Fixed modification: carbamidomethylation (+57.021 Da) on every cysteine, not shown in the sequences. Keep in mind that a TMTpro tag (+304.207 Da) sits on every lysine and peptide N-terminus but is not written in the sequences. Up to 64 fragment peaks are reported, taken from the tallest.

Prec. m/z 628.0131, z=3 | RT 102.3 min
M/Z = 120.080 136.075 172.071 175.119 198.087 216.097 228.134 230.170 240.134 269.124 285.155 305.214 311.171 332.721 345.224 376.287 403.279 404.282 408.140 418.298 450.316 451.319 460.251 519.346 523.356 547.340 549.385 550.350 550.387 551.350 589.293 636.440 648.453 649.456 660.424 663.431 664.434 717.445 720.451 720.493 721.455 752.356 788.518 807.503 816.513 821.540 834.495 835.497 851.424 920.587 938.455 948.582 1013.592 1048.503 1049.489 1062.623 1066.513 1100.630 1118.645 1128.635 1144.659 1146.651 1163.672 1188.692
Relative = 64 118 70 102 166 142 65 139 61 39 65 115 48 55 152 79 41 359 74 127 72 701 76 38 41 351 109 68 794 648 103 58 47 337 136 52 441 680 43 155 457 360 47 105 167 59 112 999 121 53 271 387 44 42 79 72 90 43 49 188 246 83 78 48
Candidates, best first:
1. LEIGVQSVYEDVAR [almost certain]
Modifications: only the fixed ones | Formula: C77[13C]7H137N19[15N]2O27 | Precursor mass error: +0.3 ppm | Bond coverage: 12 of 13 | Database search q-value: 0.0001 | Protein: Elongator complex protein 3 (Elp3, Q9CZX0) | Residues: 243-256 | Protein's organism: Mus musculus | Precursor neutral mass: 1881.017 Da
Peak identities: 136.075 (imm(Y)); 175.119 (y1); 285.155 (internal GVQ); 305.214 (cleaved tag); 345.224 (y3); 408.140 (internal YED); 418.298 (b1); 460.251 (y4); 519.346 (a2); 547.340 (b2); 589.293 (y5); 660.424 (b3); 717.445 (b4); 752.356 (y6); 788.518 (a5); 816.513 (b5); 851.424 (y7); 938.455 (y8); 1013.592 (b7-H2O); 1048.503 (y9-H2O); 1049.489 (y9-NH3); 1066.513 (y9)

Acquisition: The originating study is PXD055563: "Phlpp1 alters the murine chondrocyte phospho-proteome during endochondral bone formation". Material from Mus musculus was analysed. Experimental condition: material: chondrocytes; extract: total protein (unenriched); fraction: 12. The peptides come from proteins digested with trypsin. Mass spectrometer: Orbitrap Fusion Lumos.